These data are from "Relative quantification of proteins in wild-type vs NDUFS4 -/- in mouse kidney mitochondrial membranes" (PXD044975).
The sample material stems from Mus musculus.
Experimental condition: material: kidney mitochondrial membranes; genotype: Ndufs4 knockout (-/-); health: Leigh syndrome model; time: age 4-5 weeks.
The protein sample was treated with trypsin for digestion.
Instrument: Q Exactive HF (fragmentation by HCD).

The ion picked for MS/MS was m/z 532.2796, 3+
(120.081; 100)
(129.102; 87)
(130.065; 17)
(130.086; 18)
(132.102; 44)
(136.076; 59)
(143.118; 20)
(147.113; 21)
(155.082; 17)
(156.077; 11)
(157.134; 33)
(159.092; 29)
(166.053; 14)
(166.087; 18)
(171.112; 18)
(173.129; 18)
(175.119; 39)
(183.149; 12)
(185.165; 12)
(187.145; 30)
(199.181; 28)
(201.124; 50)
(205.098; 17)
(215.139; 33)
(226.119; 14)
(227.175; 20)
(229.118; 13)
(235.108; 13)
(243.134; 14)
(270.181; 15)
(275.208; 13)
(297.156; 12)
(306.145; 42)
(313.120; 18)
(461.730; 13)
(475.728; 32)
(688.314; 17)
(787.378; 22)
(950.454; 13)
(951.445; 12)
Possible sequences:
* ALNDHHVYLEGTLL 70%
* anything else 30%
Neutral mass: 1593.817 Da
Annotated peaks: 132.102: y1 | 688.314: b6 | 787.378: b7 | 950.454: b8 | 475.728: b8^2+ | 227.175: y2-18 | 157.134: a2 | 136.076: Imm-Y